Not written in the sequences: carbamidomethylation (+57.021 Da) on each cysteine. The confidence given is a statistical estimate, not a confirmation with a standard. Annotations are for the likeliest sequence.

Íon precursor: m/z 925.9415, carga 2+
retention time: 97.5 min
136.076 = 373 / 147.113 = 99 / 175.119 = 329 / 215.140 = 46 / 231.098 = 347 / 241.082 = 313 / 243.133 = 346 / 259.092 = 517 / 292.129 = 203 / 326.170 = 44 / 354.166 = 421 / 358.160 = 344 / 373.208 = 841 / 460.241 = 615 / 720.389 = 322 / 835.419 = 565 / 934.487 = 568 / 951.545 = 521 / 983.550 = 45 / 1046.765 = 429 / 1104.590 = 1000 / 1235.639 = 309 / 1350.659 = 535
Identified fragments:
147.113 → y1
215.140 → Q[+0.9840]L-CO internal
231.098 → a2
241.082 → b2-H2O
243.133 → Q[+0.9840]L internal
259.092 → b2
354.166 → b3-H2O
358.160 → LQ[+0.9840]D internal
373.208 → y3
460.241 → y4
720.389 → y6
835.419 → y7
934.487 → y8
1104.590 → y10
1235.639 → y11
1350.659 → y12
ID: EQ[+0.9840]LQ[+0.9840]DMGLVDLFSPEK
How sure: 0.85
Other possibilities: EQ[+0.9840]LQDMGLVDLFSPEK isolated at M+1 [0.10]
The 1 Da shift has two readings: isotope or deamidation.
Mods: deamidation on Q2 and deamidation on Q4
Precursor mass error: +1.6 ppm
Protein: Antithrombin-III (SERPINC1, P01008)
Order not fixed by the main ion series: E1-Q2, L3-Q4, G7-L8, L11-F12, P14-E15

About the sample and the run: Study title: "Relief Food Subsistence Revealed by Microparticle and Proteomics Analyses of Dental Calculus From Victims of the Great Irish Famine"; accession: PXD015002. Sample organism: Homo sapiens. Digestion: trypsin. Acquired on Q Exactive.